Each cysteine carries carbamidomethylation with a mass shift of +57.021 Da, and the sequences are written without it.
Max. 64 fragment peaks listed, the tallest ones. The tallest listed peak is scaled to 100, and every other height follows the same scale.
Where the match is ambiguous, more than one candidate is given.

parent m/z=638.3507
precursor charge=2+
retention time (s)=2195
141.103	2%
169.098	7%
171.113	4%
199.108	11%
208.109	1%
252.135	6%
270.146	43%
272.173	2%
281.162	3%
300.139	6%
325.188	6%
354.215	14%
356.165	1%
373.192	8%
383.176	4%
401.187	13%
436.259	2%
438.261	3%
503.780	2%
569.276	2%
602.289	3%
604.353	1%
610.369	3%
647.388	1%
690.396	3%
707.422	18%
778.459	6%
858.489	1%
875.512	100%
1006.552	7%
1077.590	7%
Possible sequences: {"TPAMPAPPLQPR": "secure"}
Modifications: none
Formula: C57H94N16O15S
Monoisotopic mass: 1274.6805 Da
Explained intensity: 94%
Protein: Muscarinic acetylcholine receptor M4 (CHRM4, P08173)
Organism: Homo sapiens
Peaks accounted for:
y2 +PR: 272.173
y5 +PLQ: 610.369
y6 +P: 707.422
y6^2+: 354.215
y7 +A: 778.459
y8 +P: 875.512
y8^2+: 438.261
y9 +M: 1006.552
y9^2+: 503.780
y10 +A: 1077.590
b2 +TP: 199.108
b3 +A: 270.146
b4 +M: 401.187
b6 +PA: 569.276
y6-NH3: 690.396
y8-NH3: 858.489
b3-H2O: 252.135
b4-H2O: 383.176
a2: 171.113
a4: 373.192
int. PA-CO: 141.103
int. PA: 169.098
int. PAM: 300.139
int. PPLQ: 436.259

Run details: Sampled organism(s): Homo sapiens. Peptides were fragmented with HCD.